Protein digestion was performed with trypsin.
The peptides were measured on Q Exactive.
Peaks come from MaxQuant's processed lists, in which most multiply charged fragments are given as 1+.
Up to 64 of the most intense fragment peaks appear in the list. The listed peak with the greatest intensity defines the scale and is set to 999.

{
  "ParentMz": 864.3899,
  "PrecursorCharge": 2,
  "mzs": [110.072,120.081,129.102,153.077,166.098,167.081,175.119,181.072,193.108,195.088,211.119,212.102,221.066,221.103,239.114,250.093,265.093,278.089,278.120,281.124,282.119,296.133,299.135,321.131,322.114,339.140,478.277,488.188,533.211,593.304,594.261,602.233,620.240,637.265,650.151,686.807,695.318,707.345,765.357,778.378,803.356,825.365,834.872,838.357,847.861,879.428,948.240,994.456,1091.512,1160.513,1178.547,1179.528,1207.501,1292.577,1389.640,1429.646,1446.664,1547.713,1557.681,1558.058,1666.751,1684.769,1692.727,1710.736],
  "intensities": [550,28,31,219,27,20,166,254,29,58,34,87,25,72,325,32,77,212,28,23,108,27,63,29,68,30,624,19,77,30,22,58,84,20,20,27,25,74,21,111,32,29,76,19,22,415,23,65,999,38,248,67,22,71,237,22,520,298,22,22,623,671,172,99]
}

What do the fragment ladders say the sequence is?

The precursor, m/z 864.3899 with charge state 2+, has neutral mass 1726.765 Da.

The y series goes from the C-terminus, and its starting value is water plus a proton (19.018):
y1 175.119: +156.101 = R
y? 478.277: +303.158 = tentatively F + R, order unknown
y? 593.304: +115.027 = D
y? 707.345: +114.041 = N
y? 778.378: +71.033 = A
y? 879.428: +101.050 = T
y? 994.456: +115.028 = D
y? 1091.512: +97.056 = P
y? 1178.547: +87.035 = S
y? 1292.577: +114.030 = N
y? 1389.640: +97.063 = P
y? 1446.664: +57.024 = G
y? 1547.713: +101.049 = T
Final y -> MH+: 180.06 = H with the terminal +43.01

b ions, from the N-terminus, starting at a proton (1.007):
b1 181.072: +180.065 = H with the terminal +43.01
b2 282.119: +101.047 = T
b3 339.140: +57.021 = G
b? 637.265: +298.125 = a gap of unknown composition

Sequence with mass gaps: [Carbamyl]-HTGPNSPDTAND<303.158>R.

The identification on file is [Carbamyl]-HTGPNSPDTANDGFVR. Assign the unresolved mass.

GFV accounts for the 303.158 gap (calc. 303.158).
Total: 1726.766 Da calculated, 1726.765 Da from the precursor.

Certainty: good
Annotated peaks: 110.072 -> H immonium, 120.081 -> F immonium, 153.077 -> a1, 175.119 -> y1, 181.072 -> b1, 212.102 -> internal PN, 281.124 -> internal PNS-18, 282.119 -> b2, 299.135 -> internal PNS, 321.131 -> b3-18, 339.140 -> b3, 478.277 -> y4, 533.211 -> b5-17, 593.304 -> y5, 620.240 -> b6-17, 637.265 -> b6, 686.807 -> y13-17(2+), 695.318 -> y13(2+), 707.345 -> y6, 765.357 -> y15-18(2+), 778.378 -> y7, 879.428 -> y8, 994.456 -> y9, 1091.512 -> y10, 1178.547 -> y11, 1292.577 -> y12, 1389.640 -> y13, 1429.646 -> y14-17, 1446.664 -> y14, 1547.713 -> y15